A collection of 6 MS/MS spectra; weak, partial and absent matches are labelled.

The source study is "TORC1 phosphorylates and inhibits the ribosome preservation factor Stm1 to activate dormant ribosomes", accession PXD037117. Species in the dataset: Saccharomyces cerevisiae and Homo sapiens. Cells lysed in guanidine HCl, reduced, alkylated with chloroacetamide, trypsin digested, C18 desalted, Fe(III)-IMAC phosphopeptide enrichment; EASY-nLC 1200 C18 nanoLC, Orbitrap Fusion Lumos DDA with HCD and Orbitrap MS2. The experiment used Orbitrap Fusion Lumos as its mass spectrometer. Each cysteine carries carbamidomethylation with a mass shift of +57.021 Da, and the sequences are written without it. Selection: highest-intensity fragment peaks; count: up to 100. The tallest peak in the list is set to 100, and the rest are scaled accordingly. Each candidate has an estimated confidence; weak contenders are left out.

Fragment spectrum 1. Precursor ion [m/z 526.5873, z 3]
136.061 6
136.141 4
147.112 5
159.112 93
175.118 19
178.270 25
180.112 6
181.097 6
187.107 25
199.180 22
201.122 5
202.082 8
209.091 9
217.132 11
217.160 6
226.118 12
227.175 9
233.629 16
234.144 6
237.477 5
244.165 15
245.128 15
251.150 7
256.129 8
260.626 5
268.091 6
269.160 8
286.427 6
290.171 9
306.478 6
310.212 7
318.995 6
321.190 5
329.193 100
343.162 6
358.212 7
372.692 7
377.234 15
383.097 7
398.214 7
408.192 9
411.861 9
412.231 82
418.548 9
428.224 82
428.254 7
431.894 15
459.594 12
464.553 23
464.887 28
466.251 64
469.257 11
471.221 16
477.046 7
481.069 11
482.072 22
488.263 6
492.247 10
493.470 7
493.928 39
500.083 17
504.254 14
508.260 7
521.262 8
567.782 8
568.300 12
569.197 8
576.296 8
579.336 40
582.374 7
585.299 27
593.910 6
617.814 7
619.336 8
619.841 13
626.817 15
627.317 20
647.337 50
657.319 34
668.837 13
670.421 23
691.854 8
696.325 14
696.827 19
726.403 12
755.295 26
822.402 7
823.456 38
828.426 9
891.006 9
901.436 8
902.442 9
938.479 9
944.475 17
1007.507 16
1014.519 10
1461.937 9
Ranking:
1) SVSAKS[Phospho]DPFLHPGR: 0.98
Fragment annotation:
175.118: y1
329.193: y3
466.251: y4
233.629: y4++
579.336: y5
290.171: y5++
726.403: y6
823.456: y7
412.231: y7++
938.479: y8
696.325: y12++
464.553: y12+++
187.107: b2
755.295: b7
1007.507: y9-H3PO4
504.254: y9-H3PO4++
568.300: y10-H3PO4++
647.337: y12-H3PO4++
256.129: b3-H2O
657.319: b7-H3PO4
901.436: b9-H3PO4
1014.519: b10-H3PO4
576.296: b11-H3PO4++
159.112: a2
493.928: precursor-H3PO4+++
217.132: internal-PF-CO
245.128: internal-PF
251.150: internal-LH
358.212: internal-PFL
398.214: internal-FLH
464.887: y12+++ isotope
696.827: y12++ isotope
902.442: b9-H3PO4 isotope

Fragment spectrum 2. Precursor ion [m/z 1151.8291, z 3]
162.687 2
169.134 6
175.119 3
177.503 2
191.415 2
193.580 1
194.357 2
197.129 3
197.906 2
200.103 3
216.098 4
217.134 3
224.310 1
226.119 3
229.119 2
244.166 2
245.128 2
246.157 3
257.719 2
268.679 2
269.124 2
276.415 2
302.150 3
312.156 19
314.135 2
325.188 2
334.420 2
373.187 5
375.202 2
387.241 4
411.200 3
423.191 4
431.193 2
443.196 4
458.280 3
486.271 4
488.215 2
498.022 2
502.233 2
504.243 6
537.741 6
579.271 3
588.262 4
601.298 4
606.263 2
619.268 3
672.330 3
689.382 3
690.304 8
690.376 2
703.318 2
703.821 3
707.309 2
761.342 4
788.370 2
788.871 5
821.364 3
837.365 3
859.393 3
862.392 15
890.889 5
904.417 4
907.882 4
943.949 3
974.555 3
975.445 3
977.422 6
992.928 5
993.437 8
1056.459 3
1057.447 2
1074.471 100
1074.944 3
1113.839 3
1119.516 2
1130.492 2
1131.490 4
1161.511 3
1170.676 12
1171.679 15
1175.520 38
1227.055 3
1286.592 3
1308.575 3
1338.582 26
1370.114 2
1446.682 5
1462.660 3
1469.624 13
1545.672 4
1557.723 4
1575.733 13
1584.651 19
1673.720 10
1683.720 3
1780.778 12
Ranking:
1) IGPFADAS[Phospho]YKEGEVEPVDMYTPDTAADEEAR: 0.99
Fragment annotation:
175.119: y1
246.157: y2
375.202: y3
504.243: y4
619.268: y5
690.304: y6
761.342: y7
862.392: y8
977.422: y9
1074.471: y10
537.741: y10++
1175.520: y11
588.262: y11++
1338.582: y12
1469.624: y13
1584.651: y14
1683.720: y15
1780.778: y16
890.889: y16++
486.271: b5
601.298: b6
672.330: b7
1130.492: b10
1673.720: b15
837.365: b15++
992.928: b18++
423.191: y8-NH3++
1056.459: y10-H2O
1057.447: y10-NH3
904.417: b9-H3PO4
1446.682: b14-H3PO4
1575.733: b15-H3PO4
788.370: b15-H3PO4++
943.949: b18-H3PO4++
458.280: a5
169.134: internal-PV-CO
197.129: internal-PV
217.134: internal-PF-CO
229.119: internal-EV
245.128: internal-PF
302.150: internal-GPF
312.156: internal-PVD
314.135: internal-TPD
373.187: internal-GPFA
431.193: internal-PFAD
443.196: internal-PVDM
502.233: internal-PFADA
606.263: internal-PVDMY
707.309: internal-PVDMYT
993.437: b18++ isotope

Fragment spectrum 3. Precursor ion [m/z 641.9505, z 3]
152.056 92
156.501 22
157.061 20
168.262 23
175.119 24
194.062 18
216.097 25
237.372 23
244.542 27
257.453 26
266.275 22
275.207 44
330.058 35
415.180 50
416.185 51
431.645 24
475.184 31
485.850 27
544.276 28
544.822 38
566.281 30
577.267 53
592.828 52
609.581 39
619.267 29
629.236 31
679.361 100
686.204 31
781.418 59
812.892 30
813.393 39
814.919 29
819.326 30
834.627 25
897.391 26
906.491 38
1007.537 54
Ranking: not identified

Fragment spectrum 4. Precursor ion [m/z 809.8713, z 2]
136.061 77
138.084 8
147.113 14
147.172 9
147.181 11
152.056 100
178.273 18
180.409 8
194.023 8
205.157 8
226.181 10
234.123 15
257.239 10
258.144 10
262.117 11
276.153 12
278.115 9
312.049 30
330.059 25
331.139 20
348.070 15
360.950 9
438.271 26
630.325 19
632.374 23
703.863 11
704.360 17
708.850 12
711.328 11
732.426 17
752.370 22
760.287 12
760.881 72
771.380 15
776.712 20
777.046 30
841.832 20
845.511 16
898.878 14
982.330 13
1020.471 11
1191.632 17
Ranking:
1) NFS[Phospho]SEELSQKLEK: 0.75
2) NFSS[Phospho]EELSQKLEK: 0.25
The doubt is over which residue is modified.
Fragment annotation (top candidate):
147.113: y1
276.153: y2
732.426: y6
845.511: y7
262.117: b2
258.144: y2-H2O
630.325: y11-H3PO4++
703.863: y12-H3PO4++
331.139: b3-H3PO4
234.123: a2
760.881: precursor-H3PO4++
704.360: y12-H3PO4++ isotope

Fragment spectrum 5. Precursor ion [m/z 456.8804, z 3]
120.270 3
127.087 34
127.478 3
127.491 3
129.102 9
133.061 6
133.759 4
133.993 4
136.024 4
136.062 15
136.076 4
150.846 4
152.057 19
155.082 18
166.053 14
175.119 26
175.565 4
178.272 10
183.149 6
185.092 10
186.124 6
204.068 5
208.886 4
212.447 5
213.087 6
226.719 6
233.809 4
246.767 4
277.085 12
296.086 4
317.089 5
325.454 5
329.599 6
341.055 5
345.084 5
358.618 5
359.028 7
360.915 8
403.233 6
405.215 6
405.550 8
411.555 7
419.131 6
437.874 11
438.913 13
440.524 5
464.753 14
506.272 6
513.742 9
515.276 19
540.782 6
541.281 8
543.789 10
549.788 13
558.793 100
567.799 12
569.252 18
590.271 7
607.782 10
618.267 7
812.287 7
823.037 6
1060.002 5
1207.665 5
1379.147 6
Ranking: unknown

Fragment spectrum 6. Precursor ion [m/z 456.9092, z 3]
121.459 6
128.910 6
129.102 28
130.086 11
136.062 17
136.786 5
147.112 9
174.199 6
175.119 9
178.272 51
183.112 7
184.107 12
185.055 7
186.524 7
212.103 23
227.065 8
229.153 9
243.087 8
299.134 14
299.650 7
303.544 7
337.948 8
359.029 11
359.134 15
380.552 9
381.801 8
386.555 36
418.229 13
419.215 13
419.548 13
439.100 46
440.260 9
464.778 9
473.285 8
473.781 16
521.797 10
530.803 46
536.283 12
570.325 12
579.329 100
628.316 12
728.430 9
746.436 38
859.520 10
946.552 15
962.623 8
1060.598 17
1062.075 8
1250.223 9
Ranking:
1) IPNSLSKIS[Phospho]TTK: 0.60
2) IPNSLSKISTT[Phospho]K: 0.15
3) IPNSLSKIST[Phospho]TK: 0.15
4) IPNSLS[Phospho]KISTTK: 0.10
The doubt is over which residue is modified.
Fragment annotation (top candidate):
147.112: y1
628.316: y11++
419.215: y11+++
129.102: y1-H2O
130.086: y1-NH3
418.229: y4-H3PO4
746.436: y7-H3PO4
859.520: y8-H3PO4
946.552: y9-H3PO4
473.781: y9-H3PO4++
1060.598: y10-H3PO4
530.803: y10-H3PO4++
579.329: y11-H3PO4++
299.134: internal-PNS
419.548: y11+++ isotope